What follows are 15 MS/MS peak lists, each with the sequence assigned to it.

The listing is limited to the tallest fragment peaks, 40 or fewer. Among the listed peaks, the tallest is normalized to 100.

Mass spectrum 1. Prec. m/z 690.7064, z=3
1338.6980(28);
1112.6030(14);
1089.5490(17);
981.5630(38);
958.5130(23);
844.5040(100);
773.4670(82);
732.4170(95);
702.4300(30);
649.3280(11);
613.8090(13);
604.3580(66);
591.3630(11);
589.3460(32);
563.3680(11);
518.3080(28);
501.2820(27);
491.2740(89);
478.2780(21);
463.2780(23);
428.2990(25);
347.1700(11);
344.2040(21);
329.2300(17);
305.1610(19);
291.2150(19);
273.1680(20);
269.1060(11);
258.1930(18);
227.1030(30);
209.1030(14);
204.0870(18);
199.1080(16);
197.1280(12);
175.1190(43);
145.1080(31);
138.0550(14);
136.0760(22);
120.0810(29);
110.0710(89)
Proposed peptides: {"[iTRAQ4plex]-QAFIQPEMHAALAPVFR": 0.99}
Modified residues: an iTRAQ 4-plex tag on the N-terminus
Chemical formula: C93[13C]3H148N25[15N]O23S
Monoisotopic mass: 2069.1002 Da
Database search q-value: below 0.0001
Interpreted peaks:
mz,ion
110.0710,immonium H
120.0810,immonium F
145.1080,cleaved tag
175.1190,y1
197.1280,int(PV)
199.1080,int(PE-CO)
209.1030,int(HA)
227.1030,int(PE)
269.1060,int(MH)
273.1680,b1
305.1610,y2-NH3
344.2040,b2
463.2780,a3
491.2740,b3
501.2820,y4-NH3
518.3080,y4
589.3460,y5
604.3580,b4
613.8090,b9²⁺
649.3280,b10²⁺
702.4300,y6
732.4170,b5
773.4670,y7
844.5040,y8
958.5130,b7
981.5630,y9
1089.5490,b8
1112.6030,y10
1338.6980,y12

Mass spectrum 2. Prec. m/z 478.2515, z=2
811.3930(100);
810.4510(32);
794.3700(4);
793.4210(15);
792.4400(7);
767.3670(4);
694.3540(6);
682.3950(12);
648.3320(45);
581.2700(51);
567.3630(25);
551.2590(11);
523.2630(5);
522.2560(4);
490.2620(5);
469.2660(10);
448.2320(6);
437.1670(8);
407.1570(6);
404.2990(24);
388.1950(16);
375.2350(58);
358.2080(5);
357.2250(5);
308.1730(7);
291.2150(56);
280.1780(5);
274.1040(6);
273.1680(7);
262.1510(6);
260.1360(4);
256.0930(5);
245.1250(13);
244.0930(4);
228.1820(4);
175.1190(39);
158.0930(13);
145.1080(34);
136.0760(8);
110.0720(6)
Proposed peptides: {"[iTRAQ4plex]-YGTDLSR": 0.99}
Modified residues: an iTRAQ 4-plex tag on the N-terminus
Chemical formula: C38[13C]3H66N11[15N]O14
Monoisotopic mass: 954.4892 Da
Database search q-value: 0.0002
Interpreted peaks:
mz,ion
136.0760,immonium Y
145.1080,cleaved tag
158.0930,y1-NH3
175.1190,y1
245.1250,y2-NH3
256.0930,int(GTD-H2O)
262.1510,y2
274.1040,int(GTD)
280.1780,a1
308.1730,b1
357.2250,y3-H2O
358.2080,y3-NH3
375.2350,y3
448.2320,b3-H2O
490.2620,y4
581.2700,b4
648.3320,y6
694.3540,b5

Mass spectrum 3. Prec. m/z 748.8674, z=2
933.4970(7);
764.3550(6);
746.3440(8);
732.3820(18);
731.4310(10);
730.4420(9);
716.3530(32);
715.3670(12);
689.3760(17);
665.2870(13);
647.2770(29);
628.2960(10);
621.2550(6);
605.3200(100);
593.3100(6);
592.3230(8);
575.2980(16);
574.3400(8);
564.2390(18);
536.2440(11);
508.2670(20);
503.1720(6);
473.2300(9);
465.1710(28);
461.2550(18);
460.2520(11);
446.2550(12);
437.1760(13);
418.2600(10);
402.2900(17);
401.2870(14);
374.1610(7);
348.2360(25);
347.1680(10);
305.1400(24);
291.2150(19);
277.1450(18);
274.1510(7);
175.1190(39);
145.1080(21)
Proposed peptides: {"[iTRAQ4plex]-C[Carbamidomethyl]C[Carbamidomethyl]VTVQPC[Carbamidomethyl]GK[iTRAQ4plex]": 0.99}
Modified residues: an iTRAQ 4-plex tag on the N-terminus, carbamidomethylation on C1, carbamidomethylation on C2, carbamidomethylation on C8 and an iTRAQ 4-plex tag on K10
Chemical formula: C55[13C]6H105N17[15N]2O18S3
Monoisotopic mass: 1495.7189 Da
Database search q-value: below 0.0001
Interpreted peaks:
mz,ion
145.1080,cleaved tag
277.1450,a1
291.2150,y1
305.1400,b1
348.2360,y2
437.1760,a2
465.1710,b2
508.2670,y3
536.2440,a3
564.2390,b3
605.3200,y4
647.2770,b4-H2O
665.2870,b4
716.3530,y5-NH3
746.3440,b5-H2O
764.3550,b5
933.4970,y7

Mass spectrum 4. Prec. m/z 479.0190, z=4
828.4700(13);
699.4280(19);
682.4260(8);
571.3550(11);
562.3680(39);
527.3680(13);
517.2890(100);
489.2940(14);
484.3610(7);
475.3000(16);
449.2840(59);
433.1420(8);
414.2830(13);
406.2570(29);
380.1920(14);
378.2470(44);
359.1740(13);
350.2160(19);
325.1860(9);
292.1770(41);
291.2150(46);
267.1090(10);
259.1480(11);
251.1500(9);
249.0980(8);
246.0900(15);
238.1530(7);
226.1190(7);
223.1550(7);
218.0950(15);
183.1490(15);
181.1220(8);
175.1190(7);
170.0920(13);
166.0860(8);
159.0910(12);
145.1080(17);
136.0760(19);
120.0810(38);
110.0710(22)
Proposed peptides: {"[iTRAQ4plex]-FPQPLNMLEHLASK[iTRAQ4plex]": 0.99}
Modified residues: an iTRAQ 4-plex tag on the N-terminus and an iTRAQ 4-plex tag on K14
Chemical formula: C82[13C]6H141N21[15N]2O22S
Monoisotopic mass: 1912.0484 Da
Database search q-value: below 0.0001
Interpreted peaks:
mz,ion
110.0710,immonium H
120.0810,immonium F
145.1080,cleaved tag
218.0950,int(NM-CO)
223.1550,int(HL-CO)
226.1190,int(PQ)
246.0900,int(NM)
249.0980,int(EH-H2O)
251.1500,int(HL)
267.1090,int(EH)
291.2150,y1
292.1770,b1
325.1860,int(PLN)
350.2160,y5²⁺
359.1740,int(LNM)
378.2470,y2
380.1920,int(LEH)
449.2840,y3
489.2940,a3
517.2890,b3
562.3680,y4
699.4280,y5
828.4700,y6

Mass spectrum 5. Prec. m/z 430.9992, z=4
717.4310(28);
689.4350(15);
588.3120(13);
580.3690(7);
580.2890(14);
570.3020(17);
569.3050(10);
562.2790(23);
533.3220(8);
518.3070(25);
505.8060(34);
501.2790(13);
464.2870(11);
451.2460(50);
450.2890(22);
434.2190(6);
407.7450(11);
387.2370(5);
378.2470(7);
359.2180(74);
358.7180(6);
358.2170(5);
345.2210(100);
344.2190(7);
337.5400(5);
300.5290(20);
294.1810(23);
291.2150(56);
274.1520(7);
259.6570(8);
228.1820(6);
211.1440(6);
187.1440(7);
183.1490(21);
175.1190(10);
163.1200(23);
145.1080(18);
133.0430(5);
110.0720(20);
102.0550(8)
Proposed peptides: {"[iTRAQ4plex]-K[iTRAQ4plex]YHPLTLEC[Carbamidomethyl]K[iTRAQ4plex]": 0.99}
Modified residues: an iTRAQ 4-plex tag on the N-terminus, an iTRAQ 4-plex tag on K1, carbamidomethylation on C9 and an iTRAQ 4-plex tag on K10
Chemical formula: C70[13C]9H129N18[15N]3O19S
Monoisotopic mass: 1719.9707 Da
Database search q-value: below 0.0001
Interpreted peaks:
mz,ion
102.0550,immonium E
110.0720,immonium H
133.0430,immonium C(cam)
145.1080,cleaved tag
183.1490,int(PL-CO)
211.1440,int(PL)
291.2150,y1
359.2180,b3²⁺
407.7450,b4²⁺
434.2190,y2-NH3
451.2460,y2
464.2870,b5²⁺
505.8060,b6-H2O²⁺
562.2790,y3-H2O
580.2890,y3
580.3690,b2
689.4350,a3
717.4310,b3

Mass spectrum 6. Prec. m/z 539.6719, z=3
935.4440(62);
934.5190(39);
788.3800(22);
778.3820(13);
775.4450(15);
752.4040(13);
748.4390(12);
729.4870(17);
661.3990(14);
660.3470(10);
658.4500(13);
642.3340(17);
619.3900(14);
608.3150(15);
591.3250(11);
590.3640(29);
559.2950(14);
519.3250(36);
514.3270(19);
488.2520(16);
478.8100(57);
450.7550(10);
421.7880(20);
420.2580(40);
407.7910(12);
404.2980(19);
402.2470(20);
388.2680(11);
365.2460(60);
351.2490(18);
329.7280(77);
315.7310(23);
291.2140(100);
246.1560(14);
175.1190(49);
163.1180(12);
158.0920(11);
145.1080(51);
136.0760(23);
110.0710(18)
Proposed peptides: {"[iTRAQ4plex]-K[iTRAQ4plex]LQALNAAVEK[iTRAQ4plex]": 0.99}
Modified residues: an iTRAQ 4-plex tag on the N-terminus, an iTRAQ 4-plex tag on K1 and an iTRAQ 4-plex tag on K11
Chemical formula: C64[13C]9H129N18[15N]3O19
Monoisotopic mass: 1615.9987 Da
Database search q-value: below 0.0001
Interpreted peaks:
mz,ion
145.1080,cleaved tag
291.2140,y1
329.7280,b3²⁺
365.2460,b4²⁺
402.2470,y2-H2O
420.2580,y2
421.7880,b5²⁺
478.8100,b6²⁺
514.3270,b7²⁺
519.3250,y3
590.3640,y4
658.4500,b3
661.3990,y5
729.4870,b4
775.4450,y6

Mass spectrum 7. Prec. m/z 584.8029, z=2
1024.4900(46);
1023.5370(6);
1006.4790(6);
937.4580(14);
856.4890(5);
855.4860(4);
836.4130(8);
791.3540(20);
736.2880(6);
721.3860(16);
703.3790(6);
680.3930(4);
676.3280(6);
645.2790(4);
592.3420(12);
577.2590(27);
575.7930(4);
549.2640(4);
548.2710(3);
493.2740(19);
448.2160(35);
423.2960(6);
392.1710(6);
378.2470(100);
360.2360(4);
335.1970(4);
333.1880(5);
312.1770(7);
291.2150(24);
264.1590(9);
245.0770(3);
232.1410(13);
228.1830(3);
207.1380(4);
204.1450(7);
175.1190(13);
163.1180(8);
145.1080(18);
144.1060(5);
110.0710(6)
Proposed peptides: {"[iTRAQ4plex]-STDEVDSK[iTRAQ4plex]": 0.99}
Modified residues: an iTRAQ 4-plex tag on the N-terminus and an iTRAQ 4-plex tag on K8
Chemical formula: C42[13C]6H81N11[15N]2O20
Monoisotopic mass: 1167.5863 Da
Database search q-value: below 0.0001
Interpreted peaks:
mz,ion
145.1080,cleaved tag
204.1450,a1
232.1410,b1
245.0770,int(DE)
291.2150,y1
333.1880,b2
360.2360,y2-H2O
378.2470,y2
448.2160,b3
493.2740,y3
549.2640,a4
575.7930,prec-H2O²⁺
577.2590,b4
592.3420,y4
676.3280,b5
703.3790,y5-H2O
721.3860,y5
791.3540,b6
836.4130,y6
937.4580,y7

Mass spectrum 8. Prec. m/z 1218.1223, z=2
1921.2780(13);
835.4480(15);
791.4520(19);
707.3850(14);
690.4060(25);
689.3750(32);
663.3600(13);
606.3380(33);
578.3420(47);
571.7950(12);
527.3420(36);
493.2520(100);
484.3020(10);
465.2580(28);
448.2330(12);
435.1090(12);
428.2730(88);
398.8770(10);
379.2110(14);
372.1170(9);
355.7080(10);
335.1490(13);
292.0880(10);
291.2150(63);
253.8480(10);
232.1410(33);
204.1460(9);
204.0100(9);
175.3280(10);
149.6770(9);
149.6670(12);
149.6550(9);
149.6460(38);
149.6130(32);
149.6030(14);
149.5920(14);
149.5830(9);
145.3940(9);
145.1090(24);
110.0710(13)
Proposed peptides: {"[iTRAQ4plex]-SFNLTAGSLESTEYTYVHK[iTRAQ4plex]": 0.99}
Modified residues: an iTRAQ 4-plex tag on the N-terminus and an iTRAQ 4-plex tag on K19
Chemical formula: C104[13C]6H167N25[15N]2O35
Monoisotopic mass: 2434.2260 Da
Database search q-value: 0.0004
Interpreted peaks:
mz,ion
110.0710,immonium H
145.1090,cleaved tag
204.1460,a1
232.1410,b1
291.2150,y1
379.2110,b2
428.2730,y2
465.2580,a3
493.2520,b3
527.3420,y3
578.3420,a4
606.3380,b4
689.3750,b5-H2O
690.4060,y4
707.3850,b5
791.4520,y5
835.4480,b7

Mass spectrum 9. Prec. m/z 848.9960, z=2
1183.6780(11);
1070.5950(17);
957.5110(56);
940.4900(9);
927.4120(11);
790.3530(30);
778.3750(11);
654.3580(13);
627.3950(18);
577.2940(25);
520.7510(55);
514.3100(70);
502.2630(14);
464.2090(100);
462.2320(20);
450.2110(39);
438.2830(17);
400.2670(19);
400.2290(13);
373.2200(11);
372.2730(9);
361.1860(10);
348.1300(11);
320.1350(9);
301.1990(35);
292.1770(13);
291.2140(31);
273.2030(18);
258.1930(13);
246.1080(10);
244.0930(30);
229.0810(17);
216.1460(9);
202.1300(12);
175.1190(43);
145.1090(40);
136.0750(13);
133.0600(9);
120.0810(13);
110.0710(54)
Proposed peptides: {"[iTRAQ4plex]-GVVNILPGSGSLVGQR": 0.90}
Modified residues: an iTRAQ 4-plex tag on the N-terminus
Chemical formula: C71[13C]3H129N22[15N]O22
Monoisotopic mass: 1695.9754 Da
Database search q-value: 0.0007
Interpreted peaks:
mz,ion
145.1090,cleaved tag
175.1190,y1
202.1300,b1
273.2030,a2
301.1990,b2
372.2730,a3
400.2670,b3
514.3100,b4
627.3950,b5
940.4900,y10-NH3
957.5110,y10
1070.5950,y11
1183.6780,y12

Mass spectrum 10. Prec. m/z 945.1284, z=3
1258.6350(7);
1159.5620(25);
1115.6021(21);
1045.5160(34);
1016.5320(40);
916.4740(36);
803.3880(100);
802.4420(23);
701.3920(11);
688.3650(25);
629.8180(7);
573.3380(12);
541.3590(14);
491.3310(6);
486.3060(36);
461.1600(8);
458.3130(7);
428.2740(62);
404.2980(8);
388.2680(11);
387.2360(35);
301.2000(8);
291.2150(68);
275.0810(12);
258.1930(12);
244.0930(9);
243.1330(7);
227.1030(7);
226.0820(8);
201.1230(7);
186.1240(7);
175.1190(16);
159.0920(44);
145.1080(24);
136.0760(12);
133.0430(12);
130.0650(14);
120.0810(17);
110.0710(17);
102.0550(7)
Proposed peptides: {"[iTRAQ4plex]-LEVSDDLENVC[Carbamidomethyl]NWVVDTC[Carbamidomethyl]LHK[iTRAQ4plex]": 0.99}
Modified residues: an iTRAQ 4-plex tag on the N-terminus, carbamidomethylation on C11, carbamidomethylation on C18 and an iTRAQ 4-plex tag on K21
Chemical formula: C116[13C]6H193N31[15N]2O40S2
Monoisotopic mass: 2832.3666 Da
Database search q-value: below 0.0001
Interpreted peaks:
mz,ion
102.0550,immonium E
110.0710,immonium H
133.0430,immonium C(cam)
145.1080,cleaved tag
159.0920,immonium W
226.0820,int(EN-H2O)
243.1330,int(LE)
244.0930,int(EN)
258.1930,b1
275.0810,int(C[Carbamidomethyl]N)
291.2150,y1
387.2360,b2
428.2740,y2
458.3130,a3
461.1600,int(C[Carbamidomethyl]NW)
486.3060,b3
541.3590,y3
573.3380,b4
688.3650,b5
701.3920,y4
802.4420,y5
803.3880,b6
916.4740,b7
1016.5320,y7
1045.5160,b8
1115.6021,y8
1159.5620,b9
1258.6350,b10

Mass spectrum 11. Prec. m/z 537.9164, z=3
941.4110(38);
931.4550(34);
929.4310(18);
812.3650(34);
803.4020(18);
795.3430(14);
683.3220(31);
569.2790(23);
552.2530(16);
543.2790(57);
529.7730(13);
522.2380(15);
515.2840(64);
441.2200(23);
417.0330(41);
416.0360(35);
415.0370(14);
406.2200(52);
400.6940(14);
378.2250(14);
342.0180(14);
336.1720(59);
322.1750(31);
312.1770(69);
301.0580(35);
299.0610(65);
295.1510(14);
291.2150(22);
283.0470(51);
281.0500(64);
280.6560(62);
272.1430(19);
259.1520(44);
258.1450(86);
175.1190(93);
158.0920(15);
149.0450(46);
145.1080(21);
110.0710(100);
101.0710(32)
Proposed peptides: {"[iTRAQ4plex]-NFHQEENQEHR": 0.99}
Modified residues: an iTRAQ 4-plex tag on the N-terminus
Chemical formula: C64[13C]3H98N23[15N]O23
Monoisotopic mass: 1610.7308 Da
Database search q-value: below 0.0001
Interpreted peaks:
mz,ion
101.0710,immonium Q
110.0710,immonium H
145.1080,cleaved tag
158.0920,y1-NH3
175.1190,y1
259.1520,b1
272.1430,b3²⁺
295.1510,y2-NH3
312.1770,y2
336.1720,b4²⁺
378.2250,a2
400.6940,b5²⁺
406.2200,b2
441.2200,y3
515.2840,a3
522.2380,b7²⁺
543.2790,b3
552.2530,y4-NH3
569.2790,y4
683.3220,y5
795.3430,y6-NH3
812.3650,y6
929.4310,b6
941.4110,y7

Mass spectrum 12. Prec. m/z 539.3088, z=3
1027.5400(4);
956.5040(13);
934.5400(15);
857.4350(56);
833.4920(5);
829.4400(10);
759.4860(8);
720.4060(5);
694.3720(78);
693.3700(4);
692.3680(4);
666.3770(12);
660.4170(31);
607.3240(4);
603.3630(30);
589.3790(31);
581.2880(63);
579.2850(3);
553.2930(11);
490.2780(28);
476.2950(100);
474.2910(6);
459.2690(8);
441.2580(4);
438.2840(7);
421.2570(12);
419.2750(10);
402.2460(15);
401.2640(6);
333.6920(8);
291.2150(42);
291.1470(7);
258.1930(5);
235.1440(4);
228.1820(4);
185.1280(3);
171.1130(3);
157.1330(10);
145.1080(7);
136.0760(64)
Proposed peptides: {"[iTRAQ4plex]-LYC[Carbamidomethyl]IYVAIGQK[iTRAQ4plex]": 0.99}
Modified residues: an iTRAQ 4-plex tag on the N-terminus, carbamidomethylation on C3 and an iTRAQ 4-plex tag on K11
Chemical formula: C70[13C]6H122N16[15N]2O18S
Monoisotopic mass: 1614.9047 Da
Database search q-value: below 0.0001
Interpreted peaks:
mz,ion
136.0760,immonium Y
145.1080,cleaved tag
157.1330,int(AI-CO)
171.1130,int(VA)
185.1280,int(AI)
258.1930,b1
291.2150,y1
401.2640,y2-H2O
402.2460,y2-NH3
419.2750,y2
421.2570,b2
459.2690,y3-NH3
476.2950,y3
553.2930,a3
581.2880,b3
589.3790,y4
660.4170,y5
666.3770,a4
694.3720,b4
759.4860,y6
829.4400,a5
857.4350,b5
956.5040,b6
1027.5400,b7

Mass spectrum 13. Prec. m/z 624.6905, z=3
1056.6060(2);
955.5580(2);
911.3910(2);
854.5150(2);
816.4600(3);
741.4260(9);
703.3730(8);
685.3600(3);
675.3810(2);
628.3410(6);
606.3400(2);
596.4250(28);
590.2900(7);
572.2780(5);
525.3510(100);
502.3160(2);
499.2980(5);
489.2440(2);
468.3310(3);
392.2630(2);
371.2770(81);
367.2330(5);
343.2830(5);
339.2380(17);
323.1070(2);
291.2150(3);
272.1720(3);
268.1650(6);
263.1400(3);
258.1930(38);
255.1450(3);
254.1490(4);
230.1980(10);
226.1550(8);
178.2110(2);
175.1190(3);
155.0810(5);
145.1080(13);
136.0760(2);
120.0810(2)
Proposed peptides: {"[iTRAQ4plex]-ETNTLITTILEVQPR": 0.99}
Modified residues: an iTRAQ 4-plex tag on the N-terminus
Chemical formula: C79[13C]3H142N21[15N]O27
Monoisotopic mass: 1871.0486 Da
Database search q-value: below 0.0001
Interpreted peaks:
mz,ion
145.1080,cleaved tag
175.1190,y1
255.1450,y2-NH3
272.1720,y2
489.2440,b3
499.2980,y4
572.2780,b4-H2O
590.2900,b4
628.3410,y5
675.3810,a5
685.3600,b5-H2O
703.3730,b5
741.4260,y6
816.4600,b6
854.5150,y7
955.5580,y8
1056.6060,y9

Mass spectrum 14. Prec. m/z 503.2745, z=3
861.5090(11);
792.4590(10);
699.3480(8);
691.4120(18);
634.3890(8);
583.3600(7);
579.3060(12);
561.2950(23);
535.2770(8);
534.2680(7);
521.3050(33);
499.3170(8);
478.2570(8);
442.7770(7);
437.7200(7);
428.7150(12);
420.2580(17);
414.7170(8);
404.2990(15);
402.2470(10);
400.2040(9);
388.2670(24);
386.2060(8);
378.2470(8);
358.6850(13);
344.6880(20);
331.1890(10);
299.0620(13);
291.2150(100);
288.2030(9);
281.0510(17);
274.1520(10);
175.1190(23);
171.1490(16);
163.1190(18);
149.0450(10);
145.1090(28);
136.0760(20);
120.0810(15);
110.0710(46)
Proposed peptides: {"[iTRAQ4plex]-WFTHTGLTEK[iTRAQ4plex]": 0.99}
Modified residues: an iTRAQ 4-plex tag on the N-terminus and an iTRAQ 4-plex tag on K10
Chemical formula: C65[13C]6H106N16[15N]2O18
Monoisotopic mass: 1506.8074 Da
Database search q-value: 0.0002
Interpreted peaks:
mz,ion
110.0710,immonium H
120.0810,immonium F
145.1090,cleaved tag
291.2150,y1
331.1890,b1
358.6850,b4²⁺
400.2040,b5-H2O²⁺
402.2470,y2-H2O
420.2580,y2
428.7150,b6-H2O²⁺
437.7200,b6²⁺
478.2570,b2
521.3050,y3
561.2950,b3-H2O
579.3060,b3
634.3890,y4
691.4120,y5
792.4590,y6

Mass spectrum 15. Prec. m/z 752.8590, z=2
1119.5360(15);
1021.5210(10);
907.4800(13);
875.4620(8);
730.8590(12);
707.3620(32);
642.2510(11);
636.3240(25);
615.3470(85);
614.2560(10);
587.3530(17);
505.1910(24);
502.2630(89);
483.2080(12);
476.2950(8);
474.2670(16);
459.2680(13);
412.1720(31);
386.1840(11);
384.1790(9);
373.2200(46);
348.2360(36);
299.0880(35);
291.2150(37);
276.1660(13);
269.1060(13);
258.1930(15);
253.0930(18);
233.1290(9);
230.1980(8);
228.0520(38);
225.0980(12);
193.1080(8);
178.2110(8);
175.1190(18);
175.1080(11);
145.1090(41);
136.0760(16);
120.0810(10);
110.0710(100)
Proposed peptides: {"[iTRAQ4plex]-LDELPYEDHMV": 0.99}
Modified residues: an iTRAQ 4-plex tag on the N-terminus
Chemical formula: C64[13C]3H101N14[15N]O22S
Monoisotopic mass: 1503.7037 Da
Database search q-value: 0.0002
Interpreted peaks:
mz,ion
110.0710,immonium H
136.0760,immonium Y
145.1090,cleaved tag
225.0980,int(DH-CO)
230.1980,a1
253.0930,int(DH)
258.1930,b1
269.1060,int(HM)
373.2200,b2
386.1840,y3
474.2670,a3
502.2630,b3
505.1910,int(PYED)
587.3530,a4
615.3470,b4
642.2510,int(PYEDH)
875.4620,b6
1119.5360,b8

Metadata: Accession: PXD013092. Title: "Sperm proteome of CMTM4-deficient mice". Sample from Mus musculus. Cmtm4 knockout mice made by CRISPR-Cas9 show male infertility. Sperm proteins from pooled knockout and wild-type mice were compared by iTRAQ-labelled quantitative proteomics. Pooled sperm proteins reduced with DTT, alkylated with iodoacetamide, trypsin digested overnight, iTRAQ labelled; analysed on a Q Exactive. Conditions of this sample: material: sperm; itraq mix: Cmtm4 knockout and wild type. Peptides were generated by digestion with trypsin. Acquisition was done on Q Exactive.